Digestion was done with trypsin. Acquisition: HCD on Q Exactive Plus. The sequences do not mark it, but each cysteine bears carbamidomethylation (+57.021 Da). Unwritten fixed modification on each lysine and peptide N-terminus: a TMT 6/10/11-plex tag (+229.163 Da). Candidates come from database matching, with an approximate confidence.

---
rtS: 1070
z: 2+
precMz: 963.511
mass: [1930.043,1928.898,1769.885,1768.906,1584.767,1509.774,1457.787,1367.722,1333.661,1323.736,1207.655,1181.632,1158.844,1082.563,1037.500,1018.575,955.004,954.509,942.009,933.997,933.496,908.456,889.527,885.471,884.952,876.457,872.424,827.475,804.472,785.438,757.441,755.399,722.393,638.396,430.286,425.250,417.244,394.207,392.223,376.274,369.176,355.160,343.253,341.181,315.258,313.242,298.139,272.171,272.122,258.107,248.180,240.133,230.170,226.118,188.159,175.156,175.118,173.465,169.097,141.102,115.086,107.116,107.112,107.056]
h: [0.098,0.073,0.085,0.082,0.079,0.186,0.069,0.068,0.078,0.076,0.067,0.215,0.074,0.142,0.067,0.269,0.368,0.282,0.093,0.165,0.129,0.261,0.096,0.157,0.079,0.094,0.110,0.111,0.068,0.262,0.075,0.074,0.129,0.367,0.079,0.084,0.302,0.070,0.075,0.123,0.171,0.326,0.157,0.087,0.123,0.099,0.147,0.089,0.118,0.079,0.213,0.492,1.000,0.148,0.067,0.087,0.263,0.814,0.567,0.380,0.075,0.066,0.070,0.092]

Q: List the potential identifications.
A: LSYEADEKDLER
Certainty: 0.99

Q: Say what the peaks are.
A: {"whole tag": 230.170, "precursor-17^2": 955.004, "y3": 417.244, "precursor-18^2": 954.509, "y6": 1018.575, "y1": 175.118, "b6": 908.456, "b9": 1509.774, "b1": 343.253, "b4": 722.393, "a1": 315.258, "y5": 889.527, "b11^2": 876.457, "b2": 430.286, "y9": 1333.661, "b9^2": 755.399, "b7": 1037.500}

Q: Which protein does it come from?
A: U1 small nuclear ribonucleoprotein 70 kDa-like protein (CTHT_0025670, G0S615, Chaetomium thermophilum), residues 109 to 120.

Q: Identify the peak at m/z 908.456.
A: m/z 908.456 is due to b6, that is, the first 6 residues (LSYEAD), charge 1+.

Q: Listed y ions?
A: y1, y3, y5, y6 and y9.

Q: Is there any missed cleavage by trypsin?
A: The missed-cleavage count is 1, with no cut after K8.